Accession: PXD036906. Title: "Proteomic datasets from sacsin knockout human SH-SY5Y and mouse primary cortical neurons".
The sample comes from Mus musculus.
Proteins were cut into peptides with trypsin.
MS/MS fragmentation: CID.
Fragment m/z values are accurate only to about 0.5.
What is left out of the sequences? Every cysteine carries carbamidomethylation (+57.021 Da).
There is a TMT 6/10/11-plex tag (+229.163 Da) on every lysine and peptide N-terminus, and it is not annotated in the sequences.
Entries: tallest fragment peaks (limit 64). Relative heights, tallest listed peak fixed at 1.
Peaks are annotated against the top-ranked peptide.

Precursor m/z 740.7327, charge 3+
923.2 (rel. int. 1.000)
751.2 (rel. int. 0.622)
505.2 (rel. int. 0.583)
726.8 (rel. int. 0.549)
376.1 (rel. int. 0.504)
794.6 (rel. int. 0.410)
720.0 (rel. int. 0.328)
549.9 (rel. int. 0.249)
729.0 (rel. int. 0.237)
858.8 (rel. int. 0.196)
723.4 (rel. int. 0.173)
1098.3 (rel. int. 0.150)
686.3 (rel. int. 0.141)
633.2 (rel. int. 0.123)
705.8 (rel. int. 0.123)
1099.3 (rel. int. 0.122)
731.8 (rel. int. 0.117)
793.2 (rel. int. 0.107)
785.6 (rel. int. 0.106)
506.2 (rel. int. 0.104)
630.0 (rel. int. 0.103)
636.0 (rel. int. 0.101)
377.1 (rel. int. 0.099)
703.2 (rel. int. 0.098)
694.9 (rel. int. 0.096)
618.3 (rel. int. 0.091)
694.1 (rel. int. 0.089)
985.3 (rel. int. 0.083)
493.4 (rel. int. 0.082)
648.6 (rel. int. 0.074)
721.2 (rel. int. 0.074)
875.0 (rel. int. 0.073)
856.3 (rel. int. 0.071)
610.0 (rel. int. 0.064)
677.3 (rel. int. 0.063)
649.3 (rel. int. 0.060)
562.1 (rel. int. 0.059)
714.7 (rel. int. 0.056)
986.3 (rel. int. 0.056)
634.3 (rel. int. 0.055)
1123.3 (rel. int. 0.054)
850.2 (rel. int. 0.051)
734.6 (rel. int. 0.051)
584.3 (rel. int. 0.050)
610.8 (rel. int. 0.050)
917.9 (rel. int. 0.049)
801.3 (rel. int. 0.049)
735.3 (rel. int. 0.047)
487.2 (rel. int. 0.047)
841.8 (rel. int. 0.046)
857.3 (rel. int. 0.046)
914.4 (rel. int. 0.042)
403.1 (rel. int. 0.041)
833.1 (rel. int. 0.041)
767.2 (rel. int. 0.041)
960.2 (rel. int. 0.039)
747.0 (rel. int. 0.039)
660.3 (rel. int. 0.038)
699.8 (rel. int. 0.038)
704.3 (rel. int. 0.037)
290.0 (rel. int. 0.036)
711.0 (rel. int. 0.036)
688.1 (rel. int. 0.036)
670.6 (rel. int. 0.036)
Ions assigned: [(376.1, "y1 +K"), (505.2, "y2 +E"), (633.2, "y3 +Q"), (720.0, "y4 +S"), (833.1, "y5 +L"), (618.3, "y8++ +ICE"), (856.3, "b6"), (985.3, "b7 +E"), (493.4, "b7++"), (1098.3, "b8 +I"), (549.9, "b8++"), (694.1, "b10++ +CE"), (751.2, "b11++ +L"), (794.6, "b12++ +S"), (858.8, "b13++ +Q"), (923.2, "b14++ +E"), (487.2, "y2-H2O"), (703.2, "y4-NH3"), (630.0, "b4 or b9++"), (377.1, "y1 M+1"), (506.2, "y2 M+1"), (634.3, "y3 M+1"), (704.3, "y4-NH3 M+1"), (857.3, "b6 M+1"), (986.3, "b7 M+1"), (1099.3, "b8 M+1")]
Top candidate: SPSELLEICELSQEK (99%)
Modified residues: only the fixed ones | Molecular formula: C90[13C]8H164N20[15N]2O33S | Calculated mass: 2219.1761 Da | Intensity explained: 63% | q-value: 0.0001 | Source protein: N-lysine methyltransferase SMYD2 (Smyd2, Q8R5A0) | Residues: 313-327 | Species: Mus musculus | Measured neutral mass: 2219.176 Da | Stretches of unproven order: S1-L6, C9-E10